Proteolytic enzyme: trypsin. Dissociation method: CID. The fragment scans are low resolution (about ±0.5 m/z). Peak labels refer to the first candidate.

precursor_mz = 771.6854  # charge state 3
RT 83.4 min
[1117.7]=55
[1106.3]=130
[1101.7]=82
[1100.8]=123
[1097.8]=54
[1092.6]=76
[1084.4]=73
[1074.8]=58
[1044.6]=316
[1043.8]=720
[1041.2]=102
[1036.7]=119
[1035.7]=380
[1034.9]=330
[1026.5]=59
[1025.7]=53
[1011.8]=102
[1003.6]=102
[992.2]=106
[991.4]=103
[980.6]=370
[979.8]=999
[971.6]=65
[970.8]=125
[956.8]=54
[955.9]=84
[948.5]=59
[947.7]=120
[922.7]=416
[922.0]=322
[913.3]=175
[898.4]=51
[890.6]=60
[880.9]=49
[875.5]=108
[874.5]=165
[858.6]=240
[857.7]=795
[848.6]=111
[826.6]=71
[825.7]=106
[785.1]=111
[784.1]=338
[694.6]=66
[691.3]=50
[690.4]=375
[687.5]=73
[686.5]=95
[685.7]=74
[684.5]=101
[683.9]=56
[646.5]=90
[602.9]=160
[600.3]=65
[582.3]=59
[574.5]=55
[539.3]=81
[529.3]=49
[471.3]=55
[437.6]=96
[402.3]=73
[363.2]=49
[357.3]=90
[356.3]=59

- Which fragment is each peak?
  402.3 (y4); 539.3 (y5 +H); 686.5 (y6 +F); 874.5 (y8 +TS); 1003.6 (y9 +E); 1117.7 (y10 +N); 602.9 (y11^2 +S); 646.5 (y12^2 +S); 784.1 (y15^2 +AM[Oxidation]G); 857.7 (y16^2 +F); 922.0 (y17^2 +E); 979.8 (y18^2 +D); 1043.8 (y19^2 +Q); 1100.8 (y20^2 +N); 356.3 (b3 +LNQ); 471.3 (b4 +D); 600.3 (b5 +E); 1034.9 (b19^2); 848.6 (y16-H2O^2); 582.3 (b5-H2O); 875.5 (y8 13C)

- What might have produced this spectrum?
  LNQDEFAM[Oxidation]GSSNETSFHGVVK
Reliability: 99%